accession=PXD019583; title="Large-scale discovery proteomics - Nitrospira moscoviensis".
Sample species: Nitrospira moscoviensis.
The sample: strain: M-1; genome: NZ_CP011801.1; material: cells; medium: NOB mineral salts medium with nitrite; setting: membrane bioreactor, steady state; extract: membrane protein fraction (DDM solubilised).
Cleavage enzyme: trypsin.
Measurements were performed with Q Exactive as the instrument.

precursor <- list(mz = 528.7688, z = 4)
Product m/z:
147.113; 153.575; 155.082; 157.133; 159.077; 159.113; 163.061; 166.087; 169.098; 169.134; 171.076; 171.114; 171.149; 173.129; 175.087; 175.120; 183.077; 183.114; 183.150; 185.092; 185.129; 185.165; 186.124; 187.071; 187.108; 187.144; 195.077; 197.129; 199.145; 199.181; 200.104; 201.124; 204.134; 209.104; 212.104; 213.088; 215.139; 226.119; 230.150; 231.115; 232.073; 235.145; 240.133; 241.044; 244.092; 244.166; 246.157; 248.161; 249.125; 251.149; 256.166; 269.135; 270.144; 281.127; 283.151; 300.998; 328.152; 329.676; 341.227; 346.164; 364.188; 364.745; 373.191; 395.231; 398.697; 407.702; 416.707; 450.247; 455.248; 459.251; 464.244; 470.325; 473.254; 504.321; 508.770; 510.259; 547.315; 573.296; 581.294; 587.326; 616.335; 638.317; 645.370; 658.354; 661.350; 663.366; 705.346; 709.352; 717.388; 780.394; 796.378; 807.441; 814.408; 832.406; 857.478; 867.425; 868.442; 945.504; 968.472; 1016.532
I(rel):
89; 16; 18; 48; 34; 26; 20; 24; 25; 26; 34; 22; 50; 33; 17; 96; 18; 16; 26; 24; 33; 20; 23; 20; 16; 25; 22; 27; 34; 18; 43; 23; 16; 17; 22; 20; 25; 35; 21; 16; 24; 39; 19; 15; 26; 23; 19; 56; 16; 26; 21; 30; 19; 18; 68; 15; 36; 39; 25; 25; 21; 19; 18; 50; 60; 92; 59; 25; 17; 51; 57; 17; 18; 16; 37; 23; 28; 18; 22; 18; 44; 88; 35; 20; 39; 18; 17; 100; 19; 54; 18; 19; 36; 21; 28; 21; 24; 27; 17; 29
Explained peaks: 147.113 -> y1, 248.161 -> y2, 395.231 -> y3, 510.259 -> y4, 581.294 -> y5, 638.317 -> y6, 709.352 -> y7, 780.394 -> y8, 867.425 -> y9, 968.472 -> y10, 209.104 -> b2, 346.164 -> b3, 459.251 -> b4, 658.354 -> b6, 329.676 -> b6++, 373.191 -> b7++, 832.406 -> b8, 416.707 -> b8++, 945.504 -> b9, 473.254 -> b9++, 1016.532 -> b10, 508.770 -> b10++, 230.150 -> y2-H2O, 328.152 -> b3-H2O, 364.188 -> b7-H2O++, 814.408 -> b8-H2O, 407.702 -> b8-H2O++, 464.244 -> b9-H2O++, 200.104 -> internal AAG, 244.092 -> internal GAD, 450.247 -> internal HLAQ
What it could be:
1. HAHLAQSSLAQTSAAGADFTK	0.99
Share of listed intensity explained: 41%
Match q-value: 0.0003
Protein's organism: Nitrospira moscoviensis
Precursor neutral mass: 2111.046 Da